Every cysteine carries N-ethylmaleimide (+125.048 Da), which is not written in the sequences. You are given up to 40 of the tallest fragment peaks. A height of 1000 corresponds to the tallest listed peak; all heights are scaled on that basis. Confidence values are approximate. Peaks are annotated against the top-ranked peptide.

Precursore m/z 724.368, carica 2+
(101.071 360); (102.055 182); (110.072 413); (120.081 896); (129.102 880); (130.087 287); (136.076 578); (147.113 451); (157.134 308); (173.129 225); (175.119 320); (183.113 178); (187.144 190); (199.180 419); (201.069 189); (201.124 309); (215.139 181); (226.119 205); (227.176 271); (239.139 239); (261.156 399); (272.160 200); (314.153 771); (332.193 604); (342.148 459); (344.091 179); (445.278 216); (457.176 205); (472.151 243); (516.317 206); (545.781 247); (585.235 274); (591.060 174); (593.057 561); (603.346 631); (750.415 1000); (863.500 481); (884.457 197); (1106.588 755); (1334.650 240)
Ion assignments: y1 +K 147.113, y2 +N 261.156, y3 +A 332.193, y4 +I 445.278, y5 +A 516.317, y6 +S 603.346, y7 +F 750.415, y8 +L 863.500, y10 +DQ 1106.588, y11 +C 1334.650, b2 +LC 342.148, b3 +D 457.176, b4 +Q 585.235, y1-H2O 129.102, y1-NH3 130.087, a2 314.153, internal SAI 272.160, internal CD 344.091, internal CDQ 472.151, immonium Q 101.071, immonium F 120.081
Candidate: LCDQLFSAIANK
Assignment confidence: confident, 99%
Mods: only the fixed ones | Molecular formula: C64H102N16O20S | Bonds covered: 11 of 11

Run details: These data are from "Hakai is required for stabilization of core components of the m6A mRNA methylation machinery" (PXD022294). The sample analysed here came from Drosophila melanogaster. The protein sample was treated with trypsin for digestion. Instrument used: Q Exactive Plus. Fragmentation used: HCD.